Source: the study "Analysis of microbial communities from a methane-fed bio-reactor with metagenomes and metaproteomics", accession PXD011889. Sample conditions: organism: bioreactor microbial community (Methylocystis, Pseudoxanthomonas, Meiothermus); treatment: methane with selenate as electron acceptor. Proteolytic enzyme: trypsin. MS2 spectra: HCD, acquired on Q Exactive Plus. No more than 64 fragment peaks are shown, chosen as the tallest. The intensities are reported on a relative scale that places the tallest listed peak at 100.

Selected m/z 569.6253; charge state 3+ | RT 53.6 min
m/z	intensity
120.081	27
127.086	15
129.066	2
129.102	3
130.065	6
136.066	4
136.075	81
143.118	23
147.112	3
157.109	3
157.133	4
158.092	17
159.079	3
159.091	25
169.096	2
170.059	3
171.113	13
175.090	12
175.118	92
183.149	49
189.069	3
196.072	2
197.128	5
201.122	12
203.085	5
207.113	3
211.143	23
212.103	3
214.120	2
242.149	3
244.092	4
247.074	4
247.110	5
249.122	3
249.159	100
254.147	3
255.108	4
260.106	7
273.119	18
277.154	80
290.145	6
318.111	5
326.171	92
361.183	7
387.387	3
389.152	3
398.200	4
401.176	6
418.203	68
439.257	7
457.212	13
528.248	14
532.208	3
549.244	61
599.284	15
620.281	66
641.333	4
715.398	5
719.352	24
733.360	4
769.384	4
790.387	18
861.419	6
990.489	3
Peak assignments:
m/z 175.118: y1 +R
m/z 290.145: y2 +D
m/z 361.183: y3 +A
m/z 418.203: y4 +G
m/z 549.244: y5 +M
m/z 620.281: y6 +A
m/z 719.352: y7 +V
m/z 790.387: y8 +A
m/z 861.419: y9 +A
m/z 277.154: b2 +IY
m/z 715.398: b6
m/z 157.109: y1-H2O
m/z 158.092: y1-NH3
m/z 273.119: y2-NH3
m/z 401.176: y4-NH3
m/z 249.159: a2
m/z 129.066: internal-GA
m/z 143.118: internal-AV-CO
m/z 171.113: internal-AV
m/z 175.090: internal-MA-CO
m/z 183.149: internal-IP-CO
m/z 189.069: internal-MG
m/z 203.085: internal-MA
m/z 211.143: internal-IP
m/z 242.149: internal-AAV
m/z 244.092: internal-GAD
m/z 247.074: internal-DM
m/z 260.106: internal-AMG
m/z 318.111: internal-DMA
m/z 326.171: internal-PLD
m/z 439.257: internal-IPLD
m/z 457.212: internal-PLDM
m/z 528.248: internal-PLDMA
m/z 599.284: internal-PLDMAA
m/z 136.075: imm. Y
Peptide call: IYIPLDMAAVAMGADR
Probability correct: 0.50
Alternatives: LYIPLDMAAVAMGADR (confidence 0.50)
The I/L forms fit the peaks equally well.